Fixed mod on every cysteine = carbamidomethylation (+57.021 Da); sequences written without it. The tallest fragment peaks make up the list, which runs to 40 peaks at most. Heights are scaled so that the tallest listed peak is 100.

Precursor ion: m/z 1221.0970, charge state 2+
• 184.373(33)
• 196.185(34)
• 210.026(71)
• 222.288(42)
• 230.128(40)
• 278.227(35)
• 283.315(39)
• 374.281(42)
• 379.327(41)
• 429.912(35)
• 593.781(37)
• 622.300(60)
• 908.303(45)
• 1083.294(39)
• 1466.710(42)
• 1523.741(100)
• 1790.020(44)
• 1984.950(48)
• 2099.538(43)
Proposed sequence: AQKEGQYLGLEASLAEMSETASK (confidence 0.60)
Measured neutral mass: 2440.179 Da
Peak labels: {"622.30": "y6", "1466.71": "y14", "1523.74": "y15", "1984.95": "y19"}

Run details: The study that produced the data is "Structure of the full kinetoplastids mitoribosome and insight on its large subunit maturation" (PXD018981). Organisms in this study: Leishmania tarentolae and Trypanosoma cruzi cruzi. Cleavage enzyme: trypsin. Instrument: Q Exactive (fragmentation by HCD).